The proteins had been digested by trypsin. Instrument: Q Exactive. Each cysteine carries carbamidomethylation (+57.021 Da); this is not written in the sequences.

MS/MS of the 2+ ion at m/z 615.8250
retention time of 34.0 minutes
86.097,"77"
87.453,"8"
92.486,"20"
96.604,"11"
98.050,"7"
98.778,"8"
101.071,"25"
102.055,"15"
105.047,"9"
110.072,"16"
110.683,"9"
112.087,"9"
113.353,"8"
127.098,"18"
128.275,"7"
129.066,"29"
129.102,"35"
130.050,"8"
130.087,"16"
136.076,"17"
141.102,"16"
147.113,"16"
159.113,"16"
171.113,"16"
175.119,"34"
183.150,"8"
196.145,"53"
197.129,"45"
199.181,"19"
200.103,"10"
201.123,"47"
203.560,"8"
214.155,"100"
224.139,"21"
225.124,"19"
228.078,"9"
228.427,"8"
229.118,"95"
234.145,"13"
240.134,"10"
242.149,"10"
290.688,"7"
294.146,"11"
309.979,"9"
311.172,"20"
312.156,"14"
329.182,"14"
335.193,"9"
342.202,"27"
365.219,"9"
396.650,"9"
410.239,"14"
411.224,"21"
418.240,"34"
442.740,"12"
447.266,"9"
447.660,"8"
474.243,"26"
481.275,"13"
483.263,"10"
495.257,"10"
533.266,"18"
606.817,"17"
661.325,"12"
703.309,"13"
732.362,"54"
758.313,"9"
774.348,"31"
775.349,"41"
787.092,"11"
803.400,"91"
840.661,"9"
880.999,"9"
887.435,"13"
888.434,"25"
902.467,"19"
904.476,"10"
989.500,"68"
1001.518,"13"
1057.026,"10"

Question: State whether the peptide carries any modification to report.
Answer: No modifications to list.

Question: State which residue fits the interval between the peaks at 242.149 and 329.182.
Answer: The separation is 87.033, consistent with serine (S) at residue mass 87.032.

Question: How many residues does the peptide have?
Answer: Its length is 12 residues.

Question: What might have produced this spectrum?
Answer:
#1 QISVAAQDSVGR: 0.99

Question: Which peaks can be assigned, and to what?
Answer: 86.097 immonium L/I, 101.071 a1, 112.087 immonium R-NH3, 171.113 int(VA), 175.119 y1, 200.103 int(AQ), 201.123 int(IS), 214.155 a2, 224.139 b2-H2O, 225.124 b2-NH3, 242.149 b2, 311.172 b3-H2O, 312.156 b3-NH3, 329.182 b3, 410.239 b4-H2O, 411.224 b4-NH3, 418.240 y4, 481.275 b5-H2O, 495.257 y10(2+), 533.266 y5, 606.817 p-H2O(2+), 661.325 y6, 732.362 y7, 803.400 y8, 902.467 y9, 989.500 y10
Probably mixed in: VEIIANDQGNR/2 at m/z 614.82, with 229.118 b2, 342.202 b3, 474.243 y4, 703.309 y6, 774.348 y7, 887.435 y8